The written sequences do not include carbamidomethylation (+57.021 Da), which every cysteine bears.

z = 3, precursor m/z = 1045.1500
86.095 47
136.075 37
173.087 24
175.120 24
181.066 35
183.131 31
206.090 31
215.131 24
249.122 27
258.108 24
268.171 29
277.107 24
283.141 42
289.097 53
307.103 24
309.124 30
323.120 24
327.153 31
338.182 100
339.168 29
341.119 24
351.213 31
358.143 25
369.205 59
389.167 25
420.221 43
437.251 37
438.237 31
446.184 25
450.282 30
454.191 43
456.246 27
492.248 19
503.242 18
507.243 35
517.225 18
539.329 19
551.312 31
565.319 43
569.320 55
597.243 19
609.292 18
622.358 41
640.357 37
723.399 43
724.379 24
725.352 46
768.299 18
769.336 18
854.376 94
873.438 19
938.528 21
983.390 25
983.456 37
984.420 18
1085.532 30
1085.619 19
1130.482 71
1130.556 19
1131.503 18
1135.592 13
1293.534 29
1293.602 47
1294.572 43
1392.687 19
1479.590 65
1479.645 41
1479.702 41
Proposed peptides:
1. PLGTSLATSQEINDQVGEYFEECQVYR	secure
Modifications: only the fixed ones
Molecular formula: C135H205N35O49S
Calculated monoisotopic mass: 3132.4346 Da
Precursor mass error: -2.1 ppm
Explained intensity: 44%
Bond coverage: 13 of 26
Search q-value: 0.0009
From protein: Glucose-6-phosphate 1-dehydrogenase (zwf, Q8XCJ6)
Location: 148-174
Observed mass: 3132.428 Da
Order taken from the database: P1-S5, T8-E11, I12-V16, G17-E18, F20-E21
Matched peaks: {"y1": 175.120, "y2": 338.182, "y3": 437.251, "y4": 565.319, "y5": 725.352, "y6": 854.376, "y8": 1130.482, "y9": 1293.534, "y11": 1479.645, "b5": 456.246, "b6": 569.320, "b7": 640.357, "b11": 1085.532, "y3-17": 420.221, "b5-18": 438.237, "b6-18": 551.312, "b7-18": 622.358, "b8-18": 723.399, "QE internal": 258.108, "CQ internal": 289.097, "immonium L/I": 86.095, "immonium Y": 136.075}

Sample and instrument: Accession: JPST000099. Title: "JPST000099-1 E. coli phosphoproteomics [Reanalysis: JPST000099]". Organism(s): Escherichia coli. Digestion was done with trypsin. Recorded on TripleTOF 5600.